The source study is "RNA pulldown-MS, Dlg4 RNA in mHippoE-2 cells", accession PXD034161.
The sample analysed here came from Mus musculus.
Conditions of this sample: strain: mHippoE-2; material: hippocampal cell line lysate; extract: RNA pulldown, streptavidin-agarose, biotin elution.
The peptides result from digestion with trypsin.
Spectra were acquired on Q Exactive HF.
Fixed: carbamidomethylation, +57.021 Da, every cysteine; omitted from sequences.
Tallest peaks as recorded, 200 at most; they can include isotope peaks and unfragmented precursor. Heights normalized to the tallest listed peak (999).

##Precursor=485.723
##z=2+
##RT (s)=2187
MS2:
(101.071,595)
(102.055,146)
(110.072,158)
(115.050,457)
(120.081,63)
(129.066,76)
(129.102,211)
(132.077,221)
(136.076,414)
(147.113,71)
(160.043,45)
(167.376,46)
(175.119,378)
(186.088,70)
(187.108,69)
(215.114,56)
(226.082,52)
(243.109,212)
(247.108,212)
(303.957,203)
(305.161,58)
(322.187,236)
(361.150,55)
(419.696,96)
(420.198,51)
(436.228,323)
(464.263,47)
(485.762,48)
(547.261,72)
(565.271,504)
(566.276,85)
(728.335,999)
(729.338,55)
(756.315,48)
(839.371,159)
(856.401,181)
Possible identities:
- GGQYENFR, confident
Modifications: none | Formula: C42H59N13O14 | Bond coverage: 6 of 7 | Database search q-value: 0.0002 | Stretches of unproven order: none
Peak identities: y1 +R 175.12; y2 +F 322.19; y3 +N 436.23; y4 +E 565.27; y5 +Y 728.34; y6 +Q 856.40; b2 +GG 115.05; b3 +Q 243.11; y2-NH3 305.16; y4-H2O 547.26; y6-NH3 839.37; y6-H2O++ 419.70; b3-NH3 226.08; a3 215.11; int. GQ 186.09; imm Q 101.07; imm E 102.06; imm F 120.08; imm Y 136.08; y6-H2O++ M+1 420.20; y4 M+1 566.28; y5 M+1 729.34